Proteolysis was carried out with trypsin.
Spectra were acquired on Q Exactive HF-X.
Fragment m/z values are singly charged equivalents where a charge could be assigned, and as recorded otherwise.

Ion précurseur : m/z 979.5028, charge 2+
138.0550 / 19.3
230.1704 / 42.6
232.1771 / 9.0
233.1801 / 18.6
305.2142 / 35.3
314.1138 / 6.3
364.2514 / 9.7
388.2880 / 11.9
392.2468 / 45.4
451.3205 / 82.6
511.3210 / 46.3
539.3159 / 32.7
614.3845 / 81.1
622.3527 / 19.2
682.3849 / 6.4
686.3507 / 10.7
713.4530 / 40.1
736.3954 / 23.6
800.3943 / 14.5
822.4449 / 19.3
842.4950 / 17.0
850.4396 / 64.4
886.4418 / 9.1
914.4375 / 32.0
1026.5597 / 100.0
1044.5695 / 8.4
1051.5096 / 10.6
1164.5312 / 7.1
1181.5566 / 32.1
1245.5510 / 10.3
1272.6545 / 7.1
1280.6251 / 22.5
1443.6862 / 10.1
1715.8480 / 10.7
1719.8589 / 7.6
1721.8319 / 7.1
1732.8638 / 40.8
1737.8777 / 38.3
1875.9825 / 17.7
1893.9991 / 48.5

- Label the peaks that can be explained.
  y(5)-H2O 1026.56, y(1) 451.32, y(2) 614.38, b(5)-CH4SO 850.44, a(2) 511.32, b(1) 392.25, y(3) 713.45, whole tag 305.21, b(2) 539.32, b(7)-CH4SO 1181.56, b(5) 914.44, b(4)-CH4SO 736.40, b(8)-CH4SO 1280.63, b(3)-CH4SO 622.35, y(4) 842.50, b(4) 800.39, b(3) 686.35, b(7) 1245.55, b(9)-CH4SO 1443.69, a(1) 364.25, a(5) 886.44, y(5) 1044.57, y(7) 1272.65

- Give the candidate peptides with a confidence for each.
  [+304.2071]-SFM[+15.9949]NNW[+15.9949]EVYK[+304.2071] 0.90

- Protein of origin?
  ATP-dependent 6-phosphofructokinase, muscle type (PFKM, P08237), residues 377 to 386.

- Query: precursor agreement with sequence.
  By calculation the m/z is 979.5023, which means an error of +0.5 ppm.

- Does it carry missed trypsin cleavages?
  The peptide contains none.